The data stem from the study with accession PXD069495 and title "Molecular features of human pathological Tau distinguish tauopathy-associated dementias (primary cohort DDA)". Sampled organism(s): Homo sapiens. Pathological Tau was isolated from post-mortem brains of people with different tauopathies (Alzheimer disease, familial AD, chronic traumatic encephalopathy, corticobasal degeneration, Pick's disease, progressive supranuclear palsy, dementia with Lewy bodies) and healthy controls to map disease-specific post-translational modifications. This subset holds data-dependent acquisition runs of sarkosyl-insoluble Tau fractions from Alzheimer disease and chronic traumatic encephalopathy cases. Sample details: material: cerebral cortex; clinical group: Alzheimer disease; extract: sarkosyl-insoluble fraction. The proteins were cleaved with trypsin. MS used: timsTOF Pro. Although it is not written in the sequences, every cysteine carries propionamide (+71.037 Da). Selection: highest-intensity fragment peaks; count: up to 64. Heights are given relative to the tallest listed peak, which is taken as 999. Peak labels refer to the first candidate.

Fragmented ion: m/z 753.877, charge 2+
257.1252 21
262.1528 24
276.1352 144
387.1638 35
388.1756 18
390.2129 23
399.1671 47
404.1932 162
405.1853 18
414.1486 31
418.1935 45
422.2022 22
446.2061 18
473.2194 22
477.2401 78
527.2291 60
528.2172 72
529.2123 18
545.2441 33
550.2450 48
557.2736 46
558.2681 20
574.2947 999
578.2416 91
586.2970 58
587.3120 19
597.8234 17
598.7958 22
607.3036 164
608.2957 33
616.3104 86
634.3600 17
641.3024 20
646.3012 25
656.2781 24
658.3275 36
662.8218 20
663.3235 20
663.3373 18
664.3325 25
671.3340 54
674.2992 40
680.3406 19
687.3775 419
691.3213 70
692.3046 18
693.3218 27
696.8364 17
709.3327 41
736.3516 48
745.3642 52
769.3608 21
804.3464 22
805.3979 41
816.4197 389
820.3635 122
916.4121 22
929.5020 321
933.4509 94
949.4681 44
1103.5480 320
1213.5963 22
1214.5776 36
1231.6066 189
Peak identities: 262.1528 y2; 390.2129 y3; 477.2401 y4; 574.2947 y5; 687.3775 y6; 816.4197 y7; 929.5020 y8; 1103.5480 y9; 1231.6066 y10; 616.3104 y10++; 680.3406 y11++; 276.1352 b2; 404.1932 b3; 578.2416 b4; 691.3213 b5; 820.3635 b6; 933.4509 b7; 557.2736 y5-NH3; 1213.5963 y10-H2O; 1214.5776 y10-NH3; 607.3036 y10-H2O++; 671.3340 y11-H2O++; 387.1638 b3-NH3; 674.2992 b5-NH3; 916.4121 b7-NH3; 550.2450 a4; 745.3642 precursor-NH3++; 257.1252 internal QQ
Hits:
- FQQCLELPSQSR (99%)
Mods: only the fixed ones
Molecular formula: C64H103N19O21S
Calculated monoisotopic mass: 1505.7297 Da
Matched intensity: 79%
Backbone bonds with an ion: 10 of 11
Species: Homo sapiens
Cleavage: one end was not made by the enzyme